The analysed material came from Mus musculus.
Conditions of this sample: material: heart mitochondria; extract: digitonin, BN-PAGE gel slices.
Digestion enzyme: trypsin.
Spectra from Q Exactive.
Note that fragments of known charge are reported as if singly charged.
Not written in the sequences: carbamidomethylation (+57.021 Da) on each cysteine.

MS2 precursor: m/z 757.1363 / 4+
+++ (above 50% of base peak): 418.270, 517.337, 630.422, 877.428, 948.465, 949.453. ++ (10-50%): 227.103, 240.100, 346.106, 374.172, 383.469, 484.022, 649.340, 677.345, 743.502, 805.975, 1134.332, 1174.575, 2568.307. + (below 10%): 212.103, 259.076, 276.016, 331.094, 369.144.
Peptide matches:
- [-17.0265]-QFAPIHAEAPEFIEM[+15.9949]SVEQEILVTGIK (90%)
Modifications: cyclisation to pyroglutamate on the N-terminus and oxidation on M15 | Backbone bonds with an ion: 8 of 26 | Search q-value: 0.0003
Labelled peaks: b9+ at 948.465, y6+ at 630.422, b8+ at 877.428, y4+ at 418.270, y5+ at 517.337, b6+ at 677.345, int PE at 227.103, int PEF at 374.172, b11+ at 1174.575, y7+ at 743.502